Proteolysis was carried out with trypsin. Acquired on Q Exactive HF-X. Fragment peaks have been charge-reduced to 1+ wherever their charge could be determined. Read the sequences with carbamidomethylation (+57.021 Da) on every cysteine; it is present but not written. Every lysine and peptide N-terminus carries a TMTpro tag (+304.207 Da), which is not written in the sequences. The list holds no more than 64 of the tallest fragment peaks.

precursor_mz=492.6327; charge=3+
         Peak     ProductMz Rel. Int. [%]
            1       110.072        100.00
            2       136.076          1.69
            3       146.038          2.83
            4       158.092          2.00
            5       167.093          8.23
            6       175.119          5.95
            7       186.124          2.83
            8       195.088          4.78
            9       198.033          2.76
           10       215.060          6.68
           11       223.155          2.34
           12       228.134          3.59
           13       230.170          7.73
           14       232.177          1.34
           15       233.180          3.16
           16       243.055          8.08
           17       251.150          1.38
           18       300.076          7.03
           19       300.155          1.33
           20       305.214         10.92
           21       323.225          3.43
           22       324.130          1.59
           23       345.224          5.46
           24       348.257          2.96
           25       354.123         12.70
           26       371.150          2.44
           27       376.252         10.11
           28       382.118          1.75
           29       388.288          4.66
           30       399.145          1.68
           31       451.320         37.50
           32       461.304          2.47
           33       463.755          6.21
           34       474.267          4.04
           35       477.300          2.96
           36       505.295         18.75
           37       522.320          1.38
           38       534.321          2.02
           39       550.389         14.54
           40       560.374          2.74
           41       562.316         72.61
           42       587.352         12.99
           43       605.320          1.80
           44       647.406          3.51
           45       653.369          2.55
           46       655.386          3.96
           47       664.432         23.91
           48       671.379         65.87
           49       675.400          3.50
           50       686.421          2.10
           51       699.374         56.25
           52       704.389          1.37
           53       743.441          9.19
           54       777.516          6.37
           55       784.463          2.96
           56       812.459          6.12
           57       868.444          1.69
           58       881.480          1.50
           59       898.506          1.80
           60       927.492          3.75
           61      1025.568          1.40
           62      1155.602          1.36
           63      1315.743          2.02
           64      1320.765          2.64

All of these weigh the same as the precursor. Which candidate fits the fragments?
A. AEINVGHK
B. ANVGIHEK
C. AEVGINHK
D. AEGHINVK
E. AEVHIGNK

D, peptide AEGHINVK.

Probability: 99%
Fragment assignments:
- 110.072: imm(H)
- 562.316: b3
- 671.379: a4
- 699.374: b4
- 451.320: y1
- 664.432: y3
- 505.295: b2
- 550.389: y2
- 305.214: cleaved tag
- 376.252: b1
- 167.093: internal GH-28
- 777.516: y4
- 463.755: b6(2+)
- 812.459: b5
- 195.088: internal GH
- 228.134: internal IN
- 647.406: y3-17
- 784.463: a5
- 348.257: a1
- 477.300: a2
- 223.155: internal HI-28
- 534.321: a3
- 324.130: internal EGH
- 1025.568: b7
- 251.150: internal HI